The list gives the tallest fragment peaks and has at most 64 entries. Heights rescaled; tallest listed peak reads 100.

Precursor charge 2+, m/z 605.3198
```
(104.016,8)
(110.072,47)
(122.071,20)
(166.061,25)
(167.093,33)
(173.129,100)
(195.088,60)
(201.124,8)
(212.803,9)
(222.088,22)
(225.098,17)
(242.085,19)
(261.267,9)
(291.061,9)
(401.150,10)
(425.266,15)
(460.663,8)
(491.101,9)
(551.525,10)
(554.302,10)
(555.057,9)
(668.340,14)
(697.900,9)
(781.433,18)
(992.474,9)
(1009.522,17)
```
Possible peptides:
  SINNLNEHLR [99%]
PTMs: none | Calculated mass: 1208.6262 Da | Precursor mass error: -0.9 ppm | Protein: Small ribosomal subunit protein uS15 (rpsO, P21473) | Neutral mass: 1208.625 Da
Explained peaks: y3 at 425.27 | y4 at 554.30 | y5 at 668.34 | y6 at 781.43 | y8 at 1009.52 | b2 at 201.12 | y8-NH3 at 992.47 | a2 at 173.13 | immonium H at 110.07

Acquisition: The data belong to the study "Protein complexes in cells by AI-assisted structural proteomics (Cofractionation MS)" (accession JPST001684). In terms of species, the sample is from Bacillus subtilis subsp. subtilis str. 168. The digest was prepared with trypsin. Mass spectrometer: Q Exactive.